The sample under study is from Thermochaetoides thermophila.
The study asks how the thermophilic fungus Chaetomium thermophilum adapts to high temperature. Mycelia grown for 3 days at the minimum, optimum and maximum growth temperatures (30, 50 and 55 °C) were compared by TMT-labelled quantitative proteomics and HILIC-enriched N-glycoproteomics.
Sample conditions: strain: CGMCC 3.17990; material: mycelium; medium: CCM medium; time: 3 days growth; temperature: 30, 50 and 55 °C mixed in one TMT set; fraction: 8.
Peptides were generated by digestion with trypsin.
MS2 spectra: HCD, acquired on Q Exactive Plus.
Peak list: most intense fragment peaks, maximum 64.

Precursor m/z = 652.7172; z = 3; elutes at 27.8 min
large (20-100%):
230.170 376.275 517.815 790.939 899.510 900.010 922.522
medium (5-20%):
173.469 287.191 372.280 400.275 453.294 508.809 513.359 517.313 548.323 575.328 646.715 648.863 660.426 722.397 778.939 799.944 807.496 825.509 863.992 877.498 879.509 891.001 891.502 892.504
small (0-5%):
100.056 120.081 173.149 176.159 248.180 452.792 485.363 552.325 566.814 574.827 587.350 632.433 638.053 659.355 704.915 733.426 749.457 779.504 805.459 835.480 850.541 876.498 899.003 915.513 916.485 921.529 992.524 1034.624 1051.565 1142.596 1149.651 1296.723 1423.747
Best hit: [+229.1629]-GLLFFN[+0.9840]EK[+229.1629]GDK[+229.1629], secure, 99%
Theoretical neutral mass: 1955.1336 Da | Cleavages seen: 10 of 10 | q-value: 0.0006 | Species: Chaetomium thermophilum | Measured neutral mass: 1955.130 Da | Order not shown by the fragments: none
Peaks accounted for: y5^2 = 517.815, b6 = 922.522, tag ion = 230.170, y1 = 376.275, b10^2 = 790.939, y6^2 = 575.328, b3 = 513.359, b4 = 660.426, y8^2 = 722.397, y4^2 = 453.294, b2 = 400.275, y9^2 = 778.939, b5 = 807.496, y5-H2O^2 = 508.809, parent-H2O^3 = 646.715, y7^2 = 648.863, b1 = 287.191, a2 = 372.280, y3 = 548.323, b8^2 = 704.915, b7 = 1051.565, y6 = 1149.651, int N[+0.9840]EK[+229.1629]G = 659.355, y10^2 = 835.480, immonium F = 120.081, a3 = 485.363, a4 = 632.433, y6-NH3^2 = 566.814, b9^2 = 733.426, y5 = 1034.624, y7 = 1296.723, a5 = 779.504